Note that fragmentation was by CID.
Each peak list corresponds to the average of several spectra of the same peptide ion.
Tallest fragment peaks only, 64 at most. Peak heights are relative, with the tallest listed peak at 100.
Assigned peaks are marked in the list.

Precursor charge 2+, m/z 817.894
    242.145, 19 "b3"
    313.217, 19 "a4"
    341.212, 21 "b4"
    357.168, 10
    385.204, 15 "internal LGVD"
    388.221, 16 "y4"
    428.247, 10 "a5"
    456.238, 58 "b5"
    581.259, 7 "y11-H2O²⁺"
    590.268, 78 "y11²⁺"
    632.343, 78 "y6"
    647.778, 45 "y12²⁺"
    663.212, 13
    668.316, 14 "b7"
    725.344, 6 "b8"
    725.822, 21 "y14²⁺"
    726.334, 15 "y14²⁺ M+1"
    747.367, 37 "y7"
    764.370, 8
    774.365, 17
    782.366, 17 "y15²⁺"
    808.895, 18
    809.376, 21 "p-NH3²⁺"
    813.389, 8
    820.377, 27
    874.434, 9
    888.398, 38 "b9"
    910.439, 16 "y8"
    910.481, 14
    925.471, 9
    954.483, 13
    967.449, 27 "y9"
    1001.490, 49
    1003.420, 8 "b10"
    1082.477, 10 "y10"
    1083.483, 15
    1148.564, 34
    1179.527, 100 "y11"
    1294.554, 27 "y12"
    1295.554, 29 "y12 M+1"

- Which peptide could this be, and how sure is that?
  ALGVDPDGYDPFAAAR (99%)

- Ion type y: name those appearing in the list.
  y4, y6, y7, y8, y9, y10, y11, y12, y14 and y15.

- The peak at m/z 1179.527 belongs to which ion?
  m/z 1179.527: y11, the last 11 residues (PDGYDPFAAAR), charge 1+.

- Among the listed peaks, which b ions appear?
  b3, b4, b5, b7, b8, b9 and b10.